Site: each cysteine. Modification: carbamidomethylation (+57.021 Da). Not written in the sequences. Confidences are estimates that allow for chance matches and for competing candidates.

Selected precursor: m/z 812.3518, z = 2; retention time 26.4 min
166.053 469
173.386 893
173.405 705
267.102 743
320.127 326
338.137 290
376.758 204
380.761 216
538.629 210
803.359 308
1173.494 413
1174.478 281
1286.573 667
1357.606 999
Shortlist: {"ATEEFNHDGTALATM(ox)": "90%"}
PTMs: oxidation on M15
Elemental formula: C67H102N18O27S
Intensity explained: 63%
Protein's organism: Ferrimicrobium acidiphilum
Precursor neutral mass: 1622.689 Da
Order not shown by the fragments: A1-A11
Marked peaks: 166.05 [y1]; 267.10 [y2]; 320.13 [y3-H2O]; 338.14 [y3]; 803.36 [parent-H2O^2+]; 1173.49 [b11]; 1286.57 [b12]; 1357.61 [b13]

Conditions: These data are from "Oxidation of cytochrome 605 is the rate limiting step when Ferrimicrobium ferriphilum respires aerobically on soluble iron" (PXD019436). Sample organism: Ferrimicrobium acidiphilum DSM 19497. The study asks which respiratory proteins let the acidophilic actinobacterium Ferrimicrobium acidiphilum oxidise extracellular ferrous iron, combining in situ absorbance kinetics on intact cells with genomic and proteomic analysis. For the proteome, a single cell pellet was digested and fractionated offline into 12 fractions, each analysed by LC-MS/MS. Recorded for this sample: run type: fraction series; strain: DSM 19497; material: cells; fraction: basic reverse phase fraction 03. Peptides were produced with trypsin as the protease. Recorded with HCD fragmentation (instrument: Orbitrap Fusion).